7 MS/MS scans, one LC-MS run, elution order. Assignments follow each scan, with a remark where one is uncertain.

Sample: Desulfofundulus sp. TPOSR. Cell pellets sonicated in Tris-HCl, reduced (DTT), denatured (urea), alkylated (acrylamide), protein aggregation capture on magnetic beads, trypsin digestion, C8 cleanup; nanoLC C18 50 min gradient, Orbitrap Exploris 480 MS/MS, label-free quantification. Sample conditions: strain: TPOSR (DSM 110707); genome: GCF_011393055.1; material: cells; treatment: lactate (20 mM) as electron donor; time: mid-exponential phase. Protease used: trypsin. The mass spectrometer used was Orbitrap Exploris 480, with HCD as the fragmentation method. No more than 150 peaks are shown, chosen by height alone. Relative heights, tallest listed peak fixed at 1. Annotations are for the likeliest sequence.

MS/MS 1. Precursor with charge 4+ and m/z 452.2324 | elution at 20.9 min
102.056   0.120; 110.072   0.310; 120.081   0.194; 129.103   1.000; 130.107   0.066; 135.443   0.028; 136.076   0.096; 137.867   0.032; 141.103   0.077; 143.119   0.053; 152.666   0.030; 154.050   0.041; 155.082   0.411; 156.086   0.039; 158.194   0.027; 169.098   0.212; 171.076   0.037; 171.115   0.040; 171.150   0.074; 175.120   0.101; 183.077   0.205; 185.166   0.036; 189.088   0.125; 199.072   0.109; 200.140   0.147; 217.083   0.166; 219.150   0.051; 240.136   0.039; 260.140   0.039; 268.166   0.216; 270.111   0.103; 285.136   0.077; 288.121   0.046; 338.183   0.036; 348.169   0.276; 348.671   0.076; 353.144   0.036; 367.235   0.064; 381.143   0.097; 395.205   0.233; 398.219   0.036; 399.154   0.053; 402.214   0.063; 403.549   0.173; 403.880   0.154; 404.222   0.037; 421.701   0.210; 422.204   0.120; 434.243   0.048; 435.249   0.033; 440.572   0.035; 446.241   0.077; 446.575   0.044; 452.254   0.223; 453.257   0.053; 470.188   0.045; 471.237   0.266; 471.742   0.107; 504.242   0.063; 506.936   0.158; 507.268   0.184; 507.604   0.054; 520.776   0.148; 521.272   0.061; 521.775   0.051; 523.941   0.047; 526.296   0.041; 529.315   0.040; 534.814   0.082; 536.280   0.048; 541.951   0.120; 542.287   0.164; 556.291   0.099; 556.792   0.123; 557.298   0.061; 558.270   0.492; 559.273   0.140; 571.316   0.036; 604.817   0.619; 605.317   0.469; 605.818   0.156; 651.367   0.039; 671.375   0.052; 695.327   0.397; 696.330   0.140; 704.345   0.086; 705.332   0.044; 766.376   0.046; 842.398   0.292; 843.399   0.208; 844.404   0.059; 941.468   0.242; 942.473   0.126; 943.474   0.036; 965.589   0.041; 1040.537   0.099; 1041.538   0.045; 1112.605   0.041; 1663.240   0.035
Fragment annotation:
y1+ +R	175.120
y2+ +Y	338.183
y3+ +G	395.205
y4+ +Y	558.270
y6+ +FH	842.398
y6++	421.701
y7+ +V	941.468
y7++	471.237
y8+ +V	1040.537
y8++	520.776
y10++ +PA	604.817
y10+++	403.549
y11+++ +K	446.241
y14+++ +SEA	541.951
b2+ +(-18.01)-EA	183.077
b3+ +S	270.111
b4+ +E	399.154
b5+ +A	470.188
b7++ +KP	348.169
b8+ +A	766.376
b11++ +VVF	556.291
b4-H2O+	381.143
a2+	155.082
int. PA-CO	141.103
int. AV-CO	143.119
int. PA	169.098
int. AV	171.115
int. SE-CO	189.088
int. SE-H2O	199.072
int. AK	200.140
int. SE	217.083
int. PAV	268.166
int. FH	285.136
int. ASE	288.121
int. PAVV	367.235
int. PAVVFH	651.367
immonium E	102.056
immonium H	110.072
immonium F	120.081
immonium Y	136.076
a2+ 13C	156.086
b7++ 13C	348.671
y10+++ 13C	403.880
y6++ 13C	422.204
y11+++ 13C	446.575
y7++ 13C	471.742
y14+++ 13C	542.287
b11++ 13C	556.792
b11++ 13C2	557.298
y4+ 13C	559.273
y10++ 13C	605.317
y10++ 13C2	605.818
y6+ 13C	843.399
y6+ 13C2	844.404
y7+ 13C	942.473
y7+ 13C2	943.474
y8+ 13C	1041.538
Ranking:
1. (-18.01)-EASEAKPAVVFHYGYR (65%)
Precursor neutral mass: 1804.900 Da

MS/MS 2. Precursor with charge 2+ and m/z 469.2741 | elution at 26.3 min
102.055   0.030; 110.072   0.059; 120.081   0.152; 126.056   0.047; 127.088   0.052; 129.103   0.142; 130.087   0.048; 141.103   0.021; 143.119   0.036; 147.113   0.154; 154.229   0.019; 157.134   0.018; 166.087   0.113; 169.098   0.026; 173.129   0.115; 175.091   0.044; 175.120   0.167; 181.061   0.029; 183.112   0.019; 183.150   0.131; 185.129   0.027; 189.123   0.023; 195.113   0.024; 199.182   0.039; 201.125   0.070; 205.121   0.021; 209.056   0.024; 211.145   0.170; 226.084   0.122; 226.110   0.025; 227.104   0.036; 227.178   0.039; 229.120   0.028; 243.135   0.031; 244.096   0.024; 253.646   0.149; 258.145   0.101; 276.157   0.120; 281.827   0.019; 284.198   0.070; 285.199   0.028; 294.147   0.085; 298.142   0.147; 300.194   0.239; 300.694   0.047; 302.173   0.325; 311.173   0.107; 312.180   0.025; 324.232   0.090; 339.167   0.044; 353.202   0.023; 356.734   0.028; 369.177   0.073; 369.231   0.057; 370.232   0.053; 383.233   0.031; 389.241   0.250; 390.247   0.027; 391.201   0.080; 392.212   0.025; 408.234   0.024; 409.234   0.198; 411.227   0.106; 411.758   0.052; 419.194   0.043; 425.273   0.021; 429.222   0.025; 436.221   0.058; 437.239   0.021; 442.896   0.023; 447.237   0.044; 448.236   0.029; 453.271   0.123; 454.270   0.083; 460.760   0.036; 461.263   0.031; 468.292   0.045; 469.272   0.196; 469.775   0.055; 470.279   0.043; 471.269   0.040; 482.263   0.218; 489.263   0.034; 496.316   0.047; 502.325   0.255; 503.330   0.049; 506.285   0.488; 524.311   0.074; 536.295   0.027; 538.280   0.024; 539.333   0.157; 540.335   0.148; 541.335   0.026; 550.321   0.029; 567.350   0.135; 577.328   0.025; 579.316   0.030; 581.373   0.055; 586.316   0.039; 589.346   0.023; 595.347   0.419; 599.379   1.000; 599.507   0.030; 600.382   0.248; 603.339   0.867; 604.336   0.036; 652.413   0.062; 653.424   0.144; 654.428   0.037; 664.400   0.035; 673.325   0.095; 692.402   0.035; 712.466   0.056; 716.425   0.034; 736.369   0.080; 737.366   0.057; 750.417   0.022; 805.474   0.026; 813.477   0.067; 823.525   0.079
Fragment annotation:
y1+ +K	147.113
y2+ +E	276.157
y3+ +L	389.241
y4+ +L	502.325
y5+ +P	599.379
y5++	300.194
y6+ +L	712.466
y6++	356.734
b2+ +(-18.01)-EN	226.084
b3+ +L	339.167
b4+ +P	436.221
y1-H2O+	129.103
y1-NH3+	130.087
y2-H2O+	258.145
y5-H2O+	581.373
b2-NH3+	209.056
b4-NH3+	419.194
a3+	311.173
p-NH3++	460.760
p++	469.272
int. LPL	324.232
int. PLLE	453.271
immonium E	102.055
y5++ 13C	300.694
y3+ 13C	390.247
p-NH3++ 13C	461.263
p++ 13C	469.775
p++ 13C2	470.279
y4+ 13C	503.330
y5+ 13C	600.382
Ranking:
1. (-18.01)-ENLPLLEK (75%)
Precursor neutral mass: 936.534 Da

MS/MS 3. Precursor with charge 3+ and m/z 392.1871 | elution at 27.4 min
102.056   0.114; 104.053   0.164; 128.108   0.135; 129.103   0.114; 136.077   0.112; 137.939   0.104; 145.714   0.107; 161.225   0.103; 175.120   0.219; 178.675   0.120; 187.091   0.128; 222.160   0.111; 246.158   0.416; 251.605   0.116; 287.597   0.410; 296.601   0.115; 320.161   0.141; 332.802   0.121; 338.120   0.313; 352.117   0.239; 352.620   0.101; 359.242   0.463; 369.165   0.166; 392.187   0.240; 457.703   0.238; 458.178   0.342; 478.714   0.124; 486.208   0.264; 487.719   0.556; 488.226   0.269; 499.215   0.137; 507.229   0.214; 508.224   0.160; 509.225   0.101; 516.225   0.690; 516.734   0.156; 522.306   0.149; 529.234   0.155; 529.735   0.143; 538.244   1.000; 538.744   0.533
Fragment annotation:
y1+ +R	175.120
y2+ +A	246.158
y3+ +L	359.242
y5++ +E(+37.95)L	320.161
y8++ +GYD	487.719
y9++ +T	538.244
y6-NH3++	369.165
y8-H2O++	478.714
y9-H2O++	529.234
p+++	392.187
immonium Y	136.077
y8++ 13C	488.226
y9-H2O++ 13C	529.735
y9++ 13C	538.744
Ranking:
1. VTGYDELLAR + a calcium ion in place of two protons (+37.947 Da) (site open) (90%)
Precursor neutral mass: 1173.539 Da

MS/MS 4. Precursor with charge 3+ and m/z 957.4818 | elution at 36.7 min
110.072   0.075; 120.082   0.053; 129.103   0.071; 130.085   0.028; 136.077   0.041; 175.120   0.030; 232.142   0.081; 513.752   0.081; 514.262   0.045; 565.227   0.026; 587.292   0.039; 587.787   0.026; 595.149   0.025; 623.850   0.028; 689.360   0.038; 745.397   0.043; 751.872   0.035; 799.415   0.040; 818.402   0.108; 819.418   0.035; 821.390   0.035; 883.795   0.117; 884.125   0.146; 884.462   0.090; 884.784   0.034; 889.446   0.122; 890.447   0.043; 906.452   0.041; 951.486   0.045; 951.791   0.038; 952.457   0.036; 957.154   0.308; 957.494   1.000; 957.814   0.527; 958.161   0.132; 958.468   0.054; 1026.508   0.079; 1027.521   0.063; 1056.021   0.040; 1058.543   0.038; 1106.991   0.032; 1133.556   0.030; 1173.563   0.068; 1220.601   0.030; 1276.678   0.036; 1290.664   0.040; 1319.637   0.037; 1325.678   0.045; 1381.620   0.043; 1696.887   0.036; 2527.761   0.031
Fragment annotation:
y1+ +R	175.120
y2+ +G	232.142
y8+	818.402
y9+ +A	889.446
y10+ +H	1026.508
y10++	513.752
y11+ +F	1173.563
y11++	587.292
y14++ +VMV	751.872
y17++ +PPD	906.452
y24++	1276.678
y25+++ +P	883.795
b10+	1058.543
b15++	799.415
b16+ +V	1696.887
b25++	1319.637
p-NH3+++	951.486
p+++	957.154
immonium H	110.072
immonium F	120.082
immonium Y	136.077
y25+++ 13C	884.125
y25+++ 13C2	884.462
y9+ 13C	890.447
p+++ 13C	957.494
Ranking:
1. GYPISGLDRVPPDVMVFHAGTALEDGR selected as M+1 (90%)
Modified residues: none
Explained intensity: 64%
Bonds covered: 11 of 26
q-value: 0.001
Precursor neutral mass: 2869.424 Da (M+1 peak)
Order not shown by the fragments: G1-Y2, I4-V10, P11-D13, V14-M15, G20-D25

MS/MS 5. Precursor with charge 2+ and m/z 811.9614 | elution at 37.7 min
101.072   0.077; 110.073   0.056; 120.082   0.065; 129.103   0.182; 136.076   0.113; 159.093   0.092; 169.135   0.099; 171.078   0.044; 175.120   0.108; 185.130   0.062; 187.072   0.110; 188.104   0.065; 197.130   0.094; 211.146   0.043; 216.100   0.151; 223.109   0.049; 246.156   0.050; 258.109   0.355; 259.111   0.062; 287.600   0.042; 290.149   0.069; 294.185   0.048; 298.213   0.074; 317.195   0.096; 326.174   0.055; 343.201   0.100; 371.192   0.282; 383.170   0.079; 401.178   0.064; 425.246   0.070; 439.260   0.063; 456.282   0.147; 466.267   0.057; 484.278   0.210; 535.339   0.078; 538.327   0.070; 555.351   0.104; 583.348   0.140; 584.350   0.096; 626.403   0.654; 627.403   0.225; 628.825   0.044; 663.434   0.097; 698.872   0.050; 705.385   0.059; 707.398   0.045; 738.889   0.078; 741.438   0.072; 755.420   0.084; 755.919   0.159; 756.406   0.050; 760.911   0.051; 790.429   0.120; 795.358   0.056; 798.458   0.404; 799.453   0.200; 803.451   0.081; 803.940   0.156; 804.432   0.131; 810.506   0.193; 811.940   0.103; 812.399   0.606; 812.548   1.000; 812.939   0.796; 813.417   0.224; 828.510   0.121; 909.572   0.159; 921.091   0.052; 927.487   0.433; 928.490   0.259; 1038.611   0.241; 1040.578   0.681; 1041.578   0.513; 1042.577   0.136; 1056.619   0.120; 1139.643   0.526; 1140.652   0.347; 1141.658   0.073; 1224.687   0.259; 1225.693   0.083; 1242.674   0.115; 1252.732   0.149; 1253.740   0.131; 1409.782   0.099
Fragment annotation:
y2+ +GR(+14.02)	246.156
y3+ +A	317.195
y6+ +PVI	626.403
y7+ +D	741.438
y8+ +G	798.458
y9+ +E	927.487
y10+ +L	1040.578
y11+ +V	1139.643
y12+ +L	1252.732
b2+ +GE	187.072
b3+ +A	258.109
b4+ +L	371.192
b5+ +L	484.278
b6+ +V	583.348
b5-H2O+	466.267
a4+	343.201
a5+	456.282
a6+	555.351
p-NH3++	803.451
int. PV-CO	169.135
int. AL	185.130
int. PV	197.130
int. ALL	298.213
b3+ 13C	259.111
b6+ 13C	584.350
y6+ 13C	627.403
y9+ 13C	928.490
y10+ 13C	1041.578
y10+ 13C2	1042.577
y11+ 13C	1140.652
y11+ 13C2	1141.658
y12+ 13C	1253.740
Ranking:
1. GEALLVLEGDPVIAGR(+14.02) (55%)
Precursor neutral mass: 1621.908 Da

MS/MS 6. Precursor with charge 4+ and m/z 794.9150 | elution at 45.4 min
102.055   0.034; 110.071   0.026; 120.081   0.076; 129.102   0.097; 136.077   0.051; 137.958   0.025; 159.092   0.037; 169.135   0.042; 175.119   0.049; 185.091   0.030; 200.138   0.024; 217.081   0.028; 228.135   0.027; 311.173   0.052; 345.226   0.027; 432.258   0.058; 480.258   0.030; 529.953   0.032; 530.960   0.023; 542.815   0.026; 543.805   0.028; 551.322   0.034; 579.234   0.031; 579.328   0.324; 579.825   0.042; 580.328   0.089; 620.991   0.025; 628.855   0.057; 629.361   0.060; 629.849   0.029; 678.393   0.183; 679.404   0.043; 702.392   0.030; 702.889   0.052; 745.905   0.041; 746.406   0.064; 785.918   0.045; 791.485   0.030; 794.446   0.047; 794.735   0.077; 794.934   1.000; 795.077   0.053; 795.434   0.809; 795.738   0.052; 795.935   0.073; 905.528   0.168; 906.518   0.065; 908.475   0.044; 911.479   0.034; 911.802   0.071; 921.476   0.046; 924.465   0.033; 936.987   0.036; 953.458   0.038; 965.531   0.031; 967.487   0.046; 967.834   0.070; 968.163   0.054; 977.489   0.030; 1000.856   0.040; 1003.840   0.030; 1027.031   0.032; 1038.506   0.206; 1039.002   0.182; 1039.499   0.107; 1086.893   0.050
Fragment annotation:
y1+ +R	175.119
y3+ +AV	345.226
y4+ +S	432.258
y5+ +F	579.328
y6+ +V	678.393
y7+ +L	791.485
y8+ +N	905.528
y10++ +PV	551.322
b5+	480.258
b9+	908.475
b20++	1038.506
y10-NH3++	542.815
int. NL-CO	200.138
int. NL	228.135
int. PVN	311.173
immonium H	110.071
immonium F	120.081
y5+ 13C	580.328
b20++ 13C	1039.002
b20++ 13C2	1039.499
Ranking:
1. GIHATISDLVTQAHVGMDNDPVNLVFSAVR (90%)
Modified residues: none
Error: +7.1 ppm
Explained intensity: 32%
Bonds covered: 10 of 29
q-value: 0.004
Precursor neutral mass: 3175.631 Da
Order not shown by the fragments: G1-T5, I6-L9, V10-D20, P21-V22, A28-V29

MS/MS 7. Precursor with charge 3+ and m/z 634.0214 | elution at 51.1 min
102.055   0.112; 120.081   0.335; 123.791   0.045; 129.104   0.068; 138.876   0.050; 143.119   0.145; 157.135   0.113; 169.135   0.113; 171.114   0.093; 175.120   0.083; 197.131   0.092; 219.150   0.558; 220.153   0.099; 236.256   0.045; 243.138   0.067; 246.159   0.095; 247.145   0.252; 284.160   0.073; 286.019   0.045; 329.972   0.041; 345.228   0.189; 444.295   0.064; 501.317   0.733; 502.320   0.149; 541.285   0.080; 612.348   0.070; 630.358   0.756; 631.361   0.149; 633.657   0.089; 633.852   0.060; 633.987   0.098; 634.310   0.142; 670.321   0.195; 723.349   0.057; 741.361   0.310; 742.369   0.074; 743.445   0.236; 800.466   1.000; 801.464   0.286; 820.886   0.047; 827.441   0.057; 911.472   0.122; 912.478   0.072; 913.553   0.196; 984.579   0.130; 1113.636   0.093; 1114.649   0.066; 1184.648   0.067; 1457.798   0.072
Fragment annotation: nothing assigned
Ranking: none found
Precursor neutral mass: 1899.042 Da